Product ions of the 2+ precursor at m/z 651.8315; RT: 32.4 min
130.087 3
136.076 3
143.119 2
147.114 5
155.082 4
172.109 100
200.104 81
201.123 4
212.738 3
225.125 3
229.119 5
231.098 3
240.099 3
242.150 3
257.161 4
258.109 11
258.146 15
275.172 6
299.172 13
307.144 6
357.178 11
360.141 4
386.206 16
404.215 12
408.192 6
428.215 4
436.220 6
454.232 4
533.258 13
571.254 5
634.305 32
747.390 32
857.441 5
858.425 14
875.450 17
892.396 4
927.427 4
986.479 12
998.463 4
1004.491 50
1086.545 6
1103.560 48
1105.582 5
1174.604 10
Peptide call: [+57.0215]-AAVEQLTEEQK (very likely, 85%)
Precursor mass error: +1.6 ppm; Matched intensity: 89%; Backbone bonds with an ion: 10 of 10; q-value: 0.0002; Protein match: Troponin C, slow skeletal and cardiac muscles (Tnnc1, P19123); Residues: 7-17; Neutral mass: 1301.648 Da
What each peak is: 147.114 is y1, 275.172 is y2, 404.215 is y3, 533.258 is y4, 634.305 is y5, 747.390 is y6, 875.450 is y7, 1004.491 is y8, 1103.560 is y9, 1174.604 is y10, 200.104 is b2, 299.172 is b3, 428.215 is b4, 130.087 is y1-NH3, 257.161 is y2-H2O, 258.146 is y2-NH3, 386.206 is y3-H2O, 857.441 is y7-H2O, 858.425 is y7-NH3, 986.479 is y8-H2O, 172.109 is a2, 201.123 is internal VE-CO, 229.119 is internal VE, 231.098 is internal TE, 240.099 is internal EQ-H2O, 242.150 is internal QL, 258.109 is internal EQ, 357.178 is internal VEQ, 360.141 is internal TEE

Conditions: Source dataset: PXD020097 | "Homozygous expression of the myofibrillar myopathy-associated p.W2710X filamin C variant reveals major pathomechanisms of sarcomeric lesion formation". This sample is of Mus musculus origin. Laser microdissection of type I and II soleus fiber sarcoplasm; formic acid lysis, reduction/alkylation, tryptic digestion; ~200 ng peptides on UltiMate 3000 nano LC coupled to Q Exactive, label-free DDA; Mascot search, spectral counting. Protein digestion was performed with trypsin. For these measurements the instrument was Q Exactive.